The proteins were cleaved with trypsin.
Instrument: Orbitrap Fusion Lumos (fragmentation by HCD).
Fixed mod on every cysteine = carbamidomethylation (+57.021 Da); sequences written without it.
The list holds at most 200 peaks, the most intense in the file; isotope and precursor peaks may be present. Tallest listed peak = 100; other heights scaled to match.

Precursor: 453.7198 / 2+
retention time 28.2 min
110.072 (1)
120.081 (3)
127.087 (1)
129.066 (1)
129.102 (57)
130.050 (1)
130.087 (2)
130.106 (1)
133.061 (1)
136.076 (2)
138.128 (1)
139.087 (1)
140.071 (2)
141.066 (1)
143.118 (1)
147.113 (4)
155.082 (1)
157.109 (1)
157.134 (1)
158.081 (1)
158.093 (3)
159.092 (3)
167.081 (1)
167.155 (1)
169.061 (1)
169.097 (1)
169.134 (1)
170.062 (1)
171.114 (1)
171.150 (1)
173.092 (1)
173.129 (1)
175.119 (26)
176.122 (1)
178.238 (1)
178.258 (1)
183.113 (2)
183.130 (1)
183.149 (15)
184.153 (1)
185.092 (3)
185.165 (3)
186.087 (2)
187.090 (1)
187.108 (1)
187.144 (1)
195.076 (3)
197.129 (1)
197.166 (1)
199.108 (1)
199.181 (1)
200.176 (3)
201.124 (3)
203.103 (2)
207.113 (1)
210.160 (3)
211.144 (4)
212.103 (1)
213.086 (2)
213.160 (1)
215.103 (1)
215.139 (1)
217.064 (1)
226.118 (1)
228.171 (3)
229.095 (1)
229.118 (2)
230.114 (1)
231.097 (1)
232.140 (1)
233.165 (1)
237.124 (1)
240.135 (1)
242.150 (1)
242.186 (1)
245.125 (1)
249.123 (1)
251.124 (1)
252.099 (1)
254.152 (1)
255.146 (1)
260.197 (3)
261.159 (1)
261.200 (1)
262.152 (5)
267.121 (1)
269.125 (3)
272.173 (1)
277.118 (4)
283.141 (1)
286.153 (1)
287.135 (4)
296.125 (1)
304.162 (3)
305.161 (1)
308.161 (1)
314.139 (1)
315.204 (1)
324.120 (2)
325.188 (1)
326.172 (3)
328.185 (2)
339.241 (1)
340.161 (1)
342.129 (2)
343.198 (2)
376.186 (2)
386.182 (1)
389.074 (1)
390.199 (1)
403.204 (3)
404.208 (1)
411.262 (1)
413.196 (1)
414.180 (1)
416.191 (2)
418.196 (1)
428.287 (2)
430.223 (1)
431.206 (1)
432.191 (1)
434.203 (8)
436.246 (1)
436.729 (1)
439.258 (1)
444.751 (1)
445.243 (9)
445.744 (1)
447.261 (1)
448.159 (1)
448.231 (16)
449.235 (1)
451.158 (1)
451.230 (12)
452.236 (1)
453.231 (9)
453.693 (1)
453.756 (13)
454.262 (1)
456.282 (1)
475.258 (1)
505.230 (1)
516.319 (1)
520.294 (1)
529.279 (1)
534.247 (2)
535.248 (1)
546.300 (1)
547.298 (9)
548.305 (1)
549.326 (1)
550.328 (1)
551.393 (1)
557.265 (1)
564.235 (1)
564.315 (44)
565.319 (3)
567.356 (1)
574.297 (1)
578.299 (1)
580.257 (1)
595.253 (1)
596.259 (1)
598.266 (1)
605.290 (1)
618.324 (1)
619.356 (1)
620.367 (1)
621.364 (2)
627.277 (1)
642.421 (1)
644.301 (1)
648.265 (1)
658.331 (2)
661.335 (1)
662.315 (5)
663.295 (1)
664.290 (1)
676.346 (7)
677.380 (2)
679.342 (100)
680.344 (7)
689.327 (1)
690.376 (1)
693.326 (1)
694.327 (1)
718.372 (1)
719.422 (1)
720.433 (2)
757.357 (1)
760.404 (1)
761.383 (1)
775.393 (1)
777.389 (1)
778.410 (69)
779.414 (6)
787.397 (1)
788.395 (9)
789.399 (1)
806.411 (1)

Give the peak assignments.
175.119 = y1+ +R, 262.152 = y2+ +S, 448.231 = y3+ +W, 547.298 = y4+ +V, 676.346 = y5+ +E, 777.389 = y6+ +T, 231.097 = b2+ +ET, 157.109 = y1-H2O+, 158.093 = y1-NH3+, 245.125 = y2-NH3+, 430.223 = y3-H2O+, 431.206 = y3-NH3+, 658.331 = y5-H2O+, 213.086 = b2-H2O+, 342.129 = b3-H2O+, 627.277 = b5-H2O+, 203.103 = a2+, 159.092 = immonium W, 176.122 = y1+ 13C, 449.235 = y3+ 13C, 548.305 = y4+ 13C

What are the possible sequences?
ETEVWSR
Estimated confidence: high
Competing matches: none
Probably mixed in: KVDIFER (2+, m/z 453.76): 228.171 = b2+, 304.162 = y2+, 343.198 = b3+, 451.230 = y3+, 456.282 = b4+, 564.315 = y4+, 679.342 = y5+, 778.410 = y6+